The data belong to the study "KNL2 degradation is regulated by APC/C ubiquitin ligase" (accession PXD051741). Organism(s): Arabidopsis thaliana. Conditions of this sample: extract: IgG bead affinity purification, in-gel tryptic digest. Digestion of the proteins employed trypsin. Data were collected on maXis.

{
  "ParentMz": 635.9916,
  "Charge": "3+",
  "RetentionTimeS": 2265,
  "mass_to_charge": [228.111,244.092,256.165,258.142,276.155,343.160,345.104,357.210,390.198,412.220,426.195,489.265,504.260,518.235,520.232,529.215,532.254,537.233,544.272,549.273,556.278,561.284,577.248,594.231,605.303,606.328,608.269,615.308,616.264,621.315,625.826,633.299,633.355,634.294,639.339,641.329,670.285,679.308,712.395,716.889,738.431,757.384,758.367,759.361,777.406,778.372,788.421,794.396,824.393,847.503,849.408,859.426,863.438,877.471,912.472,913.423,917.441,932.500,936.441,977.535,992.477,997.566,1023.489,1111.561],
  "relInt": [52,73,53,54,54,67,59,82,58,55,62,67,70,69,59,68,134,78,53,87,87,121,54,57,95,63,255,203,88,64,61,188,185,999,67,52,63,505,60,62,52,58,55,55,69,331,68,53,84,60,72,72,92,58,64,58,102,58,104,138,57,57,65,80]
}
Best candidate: VVGIDLGTTNSAVAAM(ox)EGGK (90%)
Mods: oxidation on M16
Formula: C79H136N22O30S
Calculated monoisotopic mass: 1904.9513 Da
Cleavages seen: 8 of 19
Precursor neutral mass: 1904.953 Da
Peak annotations: 390.198 is y4 | 537.233 is y5 +M(ox) | 608.269 is y6 +A | 679.308 is y7 +A | 778.372 is y8 +V | 849.408 is y9 +A | 936.441 is y10 +S | 256.165 is b3 +VVG | 544.272 is y6-CH4SO | 615.308 is y7-CH4SO | 1111.561 is b12-NH3 | 244.092 is int EGG | 258.142 is int SAV